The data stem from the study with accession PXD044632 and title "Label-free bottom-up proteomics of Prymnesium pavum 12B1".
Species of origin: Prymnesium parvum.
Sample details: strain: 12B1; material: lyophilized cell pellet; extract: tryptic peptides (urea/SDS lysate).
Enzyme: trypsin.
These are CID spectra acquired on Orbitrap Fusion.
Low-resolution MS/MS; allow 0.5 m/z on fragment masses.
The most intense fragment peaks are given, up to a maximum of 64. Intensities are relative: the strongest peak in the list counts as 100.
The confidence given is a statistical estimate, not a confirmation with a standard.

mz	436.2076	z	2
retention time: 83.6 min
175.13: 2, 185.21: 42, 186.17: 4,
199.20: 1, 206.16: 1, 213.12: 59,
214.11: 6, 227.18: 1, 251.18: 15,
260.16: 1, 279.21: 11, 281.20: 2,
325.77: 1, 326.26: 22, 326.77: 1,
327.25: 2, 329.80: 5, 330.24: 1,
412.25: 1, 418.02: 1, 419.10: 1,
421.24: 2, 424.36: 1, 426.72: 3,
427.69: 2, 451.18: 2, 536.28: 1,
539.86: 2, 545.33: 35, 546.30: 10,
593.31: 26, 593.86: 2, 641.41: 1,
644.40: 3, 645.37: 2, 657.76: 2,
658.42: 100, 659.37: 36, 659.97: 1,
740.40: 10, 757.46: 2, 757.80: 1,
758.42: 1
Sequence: MFGDVFR [0.90]
Modified residues: none
Monoisotopic mass: 870.4058 Da
Error: -5.9 ppm
Backbone bonds with an ion: 3 of 6
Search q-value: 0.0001
Source protein: Signal recognition particle SRP54 subunit M-domain domain-containing protein (AB1Y20_016434, A0AB34ICQ4)
Measured neutral mass: 870.401 Da
Order not fixed by the main ion series: G3-D4, V5-R7
Fragment ions:
251.18  a(2)
279.21  b(2)
421.24  y(3)
593.31  y(5)
740.40  y(6)